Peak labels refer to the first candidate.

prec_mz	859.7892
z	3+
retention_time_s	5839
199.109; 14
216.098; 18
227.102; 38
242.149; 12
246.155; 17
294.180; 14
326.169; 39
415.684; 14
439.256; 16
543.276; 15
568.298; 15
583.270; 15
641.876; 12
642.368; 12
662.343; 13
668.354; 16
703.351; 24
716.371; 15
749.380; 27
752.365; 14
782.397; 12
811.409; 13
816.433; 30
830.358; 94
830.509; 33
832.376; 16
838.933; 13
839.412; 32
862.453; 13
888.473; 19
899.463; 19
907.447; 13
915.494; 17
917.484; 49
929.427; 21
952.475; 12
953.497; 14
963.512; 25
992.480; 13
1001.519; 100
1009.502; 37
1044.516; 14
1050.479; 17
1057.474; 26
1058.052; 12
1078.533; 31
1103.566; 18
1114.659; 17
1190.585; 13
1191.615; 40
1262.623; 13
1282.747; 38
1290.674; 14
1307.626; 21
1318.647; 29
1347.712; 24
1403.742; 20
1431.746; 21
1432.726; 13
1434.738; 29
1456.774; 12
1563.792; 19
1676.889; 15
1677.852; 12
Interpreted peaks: y12 1282.747 | y7 830.509 | y10 1114.659 | b12-H2O 1190.585 | y12++ 641.876
Leading candidate: DAQGTATYTVLSSPAGNLSLTLLQR (prob. 60%); or ELGAFGLQVPSELGGLGLSNTQYAR (prob. 15%)
Observed mass: 2576.346 Da
Probable co-eluting peptide: SYRPAQLTWSQLPEVLESGVLDTLSTEERK/4 at m/z 858.95, with y5 662.343 | b6 703.351 | y6 749.380 | b7 816.433 | b8 917.484 | y8 963.512 | y9 1078.533 | b9 1103.566 | y10 1191.615 | b11 1318.647 | y12 1347.712 | b12 1431.746 | y13 1434.738 | y14 1563.792

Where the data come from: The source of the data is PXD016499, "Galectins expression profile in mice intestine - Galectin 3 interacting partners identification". The material is from Mus musculus. The sample: strain: C57BL/6; material: jejunum enterocytes. Protease: trypsin. The technique used to fragment the peptides was HCD.